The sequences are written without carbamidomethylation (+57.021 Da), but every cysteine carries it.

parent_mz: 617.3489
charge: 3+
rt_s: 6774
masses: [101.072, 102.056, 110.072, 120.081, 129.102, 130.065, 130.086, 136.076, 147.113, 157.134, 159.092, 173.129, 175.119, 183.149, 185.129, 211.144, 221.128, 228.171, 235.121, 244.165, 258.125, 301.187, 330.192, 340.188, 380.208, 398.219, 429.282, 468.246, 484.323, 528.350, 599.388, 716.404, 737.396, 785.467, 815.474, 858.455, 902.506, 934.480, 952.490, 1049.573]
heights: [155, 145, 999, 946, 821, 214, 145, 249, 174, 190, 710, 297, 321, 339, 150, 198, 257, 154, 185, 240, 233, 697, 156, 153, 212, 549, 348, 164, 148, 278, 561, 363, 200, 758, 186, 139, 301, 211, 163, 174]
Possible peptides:
- LFHPLEQSIWAVKGPK	high, 99%
Elemental formula: C89H136N22O21; Monoisotopic mass: 1849.0250 Da; Backbone bonds with an ion: 10 of 15; Protein: Oxysterol-binding protein-related protein 8 (OSBPL8, Q9BZF1); Taxon: Homo sapiens; Measured neutral mass: 1849.025 Da; Order not fixed by the main ion series: L1-H3, P4-E6, Q7-S8
Fragment ions: 147.113 = y(1) +K, 244.165 = y(2) +P, 301.187 = y(3) +G, 429.282 = y(4) +K, 528.350 = y(5) +V, 599.388 = y(6) +A, 785.467 = y(7) +W, 398.219 = b(3) +LFH, 737.396 = b(6) +PLE, 952.490 = b(8) +QS, 129.102 = y(1)-H2O, 130.086 = y(1)-NH3, 380.208 = b(3)-H2O, 934.480 = b(8)-H2O, 183.149 = internal PL-CO, 211.144 = internal PL, 228.171 = internal VK, 235.121 = internal HP, 258.125 = internal WA, 340.188 = internal PLE, 468.246 = internal PLEQ, 101.072 = imm. Q, 102.056 = imm. E, 110.072 = imm. H, 120.081 = imm. F, 159.092 = imm. W

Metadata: Taxonomy: Homo sapiens. Experimental condition: material: fibroblast cells; treatment: interleukin 1-beta; extract: nuclear protein fraction; method: data-dependent LC-MS/MS, Q Exactive, label-free. The sample was digested using trypsin. Fragmentation type: HCD.